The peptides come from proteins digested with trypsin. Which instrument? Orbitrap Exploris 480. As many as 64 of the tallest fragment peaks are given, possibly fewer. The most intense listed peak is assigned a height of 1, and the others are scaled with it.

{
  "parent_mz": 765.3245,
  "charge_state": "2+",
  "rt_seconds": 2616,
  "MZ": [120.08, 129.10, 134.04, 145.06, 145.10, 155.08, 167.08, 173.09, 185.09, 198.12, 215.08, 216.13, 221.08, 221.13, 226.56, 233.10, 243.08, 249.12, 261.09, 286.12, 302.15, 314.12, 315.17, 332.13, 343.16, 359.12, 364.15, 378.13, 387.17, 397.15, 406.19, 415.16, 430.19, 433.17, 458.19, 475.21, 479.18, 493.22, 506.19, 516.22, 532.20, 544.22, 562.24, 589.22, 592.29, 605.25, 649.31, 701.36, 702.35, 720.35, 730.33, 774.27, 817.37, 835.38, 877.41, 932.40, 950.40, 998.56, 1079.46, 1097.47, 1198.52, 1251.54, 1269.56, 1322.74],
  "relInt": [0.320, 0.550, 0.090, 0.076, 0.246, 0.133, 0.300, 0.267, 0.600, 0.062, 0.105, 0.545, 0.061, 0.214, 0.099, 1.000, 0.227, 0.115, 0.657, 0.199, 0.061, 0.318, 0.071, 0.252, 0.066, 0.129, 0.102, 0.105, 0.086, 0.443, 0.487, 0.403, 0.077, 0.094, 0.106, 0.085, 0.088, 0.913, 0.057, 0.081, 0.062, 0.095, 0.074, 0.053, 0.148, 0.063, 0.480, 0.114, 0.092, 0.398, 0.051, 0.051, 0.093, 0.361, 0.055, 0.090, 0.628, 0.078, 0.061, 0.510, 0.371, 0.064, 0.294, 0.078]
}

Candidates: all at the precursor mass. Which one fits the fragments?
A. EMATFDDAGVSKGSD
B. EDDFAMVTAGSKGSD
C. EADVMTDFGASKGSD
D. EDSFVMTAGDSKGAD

(A)

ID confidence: 0.99
Ions assigned: 120.08 is imm(F); 134.04 is y1; 145.06 is internal GS; 145.10 is internal AT-CO; 155.08 is internal AT-H2O; 173.09 is internal AT; 198.12 is internal SK-H2O; 216.13 is internal SK; 221.08 is y2; 221.13 is internal TF-CO; 233.10 is a2; 243.08 is b2-H2O; 249.12 is internal TF; 261.09 is b2; 314.12 is b3-H2O; 315.17 is internal AGVS; 332.13 is b3; 343.16 is internal DAGV; 359.12 is internal DDAG; 364.15 is internal TFD; 378.13 is internal FDD; 406.19 is y4; 415.16 is b4-H2O; 433.17 is b4; 475.21 is y5-H2O; 479.18 is internal TFDD; 493.22 is y5; 562.24 is b5-H2O; 592.29 is y6; 649.31 is y7; 702.35 is y8-H2O; 720.35 is y8; 817.37 is y9-H2O; 835.38 is y9; 932.40 is y10-H2O; 950.40 is y10; 1079.46 is y11-H2O; 1097.47 is y11; 1198.52 is y12; 1251.54 is y13-H2O; 1269.56 is y13